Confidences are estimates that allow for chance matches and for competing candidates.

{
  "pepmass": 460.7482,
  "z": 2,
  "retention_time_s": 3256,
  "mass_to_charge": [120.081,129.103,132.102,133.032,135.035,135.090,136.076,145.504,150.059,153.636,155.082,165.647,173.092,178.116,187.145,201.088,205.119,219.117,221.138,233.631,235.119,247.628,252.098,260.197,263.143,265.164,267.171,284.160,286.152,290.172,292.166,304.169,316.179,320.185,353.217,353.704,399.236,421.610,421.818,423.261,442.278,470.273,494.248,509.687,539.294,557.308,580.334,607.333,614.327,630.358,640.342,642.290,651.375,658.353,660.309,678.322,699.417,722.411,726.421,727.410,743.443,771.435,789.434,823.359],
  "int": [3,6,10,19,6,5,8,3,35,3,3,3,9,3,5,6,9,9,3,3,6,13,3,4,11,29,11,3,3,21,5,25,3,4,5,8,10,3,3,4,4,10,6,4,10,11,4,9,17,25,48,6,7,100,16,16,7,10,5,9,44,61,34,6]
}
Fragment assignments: 658.353 [b6]; 771.435 [b7]; 640.342 [b6-H2O]; 743.443 [a7]; 150.059 [y1]; 630.358 [a6]; 263.143 [y2]; 557.308 [b5]; 539.294 [b5-H2O]; 470.273 [b4]; 399.236 [b3]; 442.278 [a4]; 286.152 [b2]
Suggested sequence: REIASTLM (prob. 0.99)
Modified residues: none | Elemental formula: C38H69N11O13S | Calculated mass: 919.4797 Da | Cleavages seen: 6 of 7 | Protein's organism: Homo sapiens | Observed mass: 919.482 Da | Stretches of unproven order: R1-E2

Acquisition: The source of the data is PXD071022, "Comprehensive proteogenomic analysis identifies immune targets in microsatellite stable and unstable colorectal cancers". The sample was sourced from Homo sapiens. Conditions of this sample: material: primary tumor tissue (large intestine); clinical group: colorectal adenocarcinoma; extract: HLA class I peptides (W6/32 immunoprecipitation). Enzyme: none (no digestion step). Instrument of acquisition: Orbitrap Ascend.